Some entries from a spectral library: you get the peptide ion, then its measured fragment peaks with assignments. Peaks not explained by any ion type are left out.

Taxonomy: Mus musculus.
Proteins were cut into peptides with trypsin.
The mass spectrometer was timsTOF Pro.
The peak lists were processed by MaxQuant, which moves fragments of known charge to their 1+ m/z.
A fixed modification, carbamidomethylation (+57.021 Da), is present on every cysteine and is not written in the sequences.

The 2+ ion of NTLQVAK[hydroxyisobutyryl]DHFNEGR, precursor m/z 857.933
439.230   96 (b4-H2O+)
457.242   398 (b4+)
475.228   214 (y4+)
538.299   101 (b5-H2O+)
556.309   734 (b5+)
622.296   752 (y5+)
627.344   240 (b6+)
742.332   103 (y6-NH3+)
759.355   717 (y6+)
874.387   997 (y7+)
1088.522   310 (y8+)
1093.568   101 (b9+)
1159.551   877 (y9+)
1240.630   143 (b10+)
1258.626   999 (y10+)
1369.655   264 (y11-NH3+)
1386.667   353 (y11+)
1499.766   380 (y12+)
1600.813   487 (y13+)
How sure: probable, 90%

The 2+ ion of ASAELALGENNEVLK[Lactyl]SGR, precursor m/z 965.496
319.171   49 (y3+)
359.156   13 (b4+)
454.227   18 (b5-H2O+)
472.240   39 (b5+)
519.285   43 (y4+)
543.276   108 (b6+)
628.364   19 (a7+)
632.368   46 (y5+)
638.347   29 (b7-H2O+)
656.359   130 (b7+)
713.381   31 (b8+)
731.439   18 (y6+)
842.422   31 (b9+)
860.478   13 (y7+)
974.531   17 (y8+)
1070.520   10 (b11+)
1088.567   31 (y9+)
1217.612   27 (y10+)
1274.630   102 (y11+)
1298.625   15 (b13+)
1387.723   28 (y12+)
1458.760   27 (y13+)
1571.828   14 (y14+)
1929.983   999 (precursor+)
How sure: probable, 90%

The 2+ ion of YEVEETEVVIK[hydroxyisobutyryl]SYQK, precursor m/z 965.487
258.143   12 (y2-NH3+)
293.113   23 (b2+)
392.181   24 (b3+)
438.239   22 (y3+)
521.223   67 (b4+)
525.264   138 (y4+)
650.266   46 (b5+)
703.359   10 (b11++)
739.400   120 (y5+)
751.314   82 (b6+)
769.895   19 (y12++)
852.482   127 (y6+)
862.345   11 (b7-H2O+)
880.349   75 (b7+)
951.548   128 (y7+)
961.421   31 (b8-H2O+)
979.420   107 (b8+)
1050.615   71 (y8+)
1078.494   78 (b9+)
1179.657   34 (y9+)
1280.717   31 (y10+)
1637.869   34 (y13+)
1929.965   999 (precursor+)
How sure: probable, 90%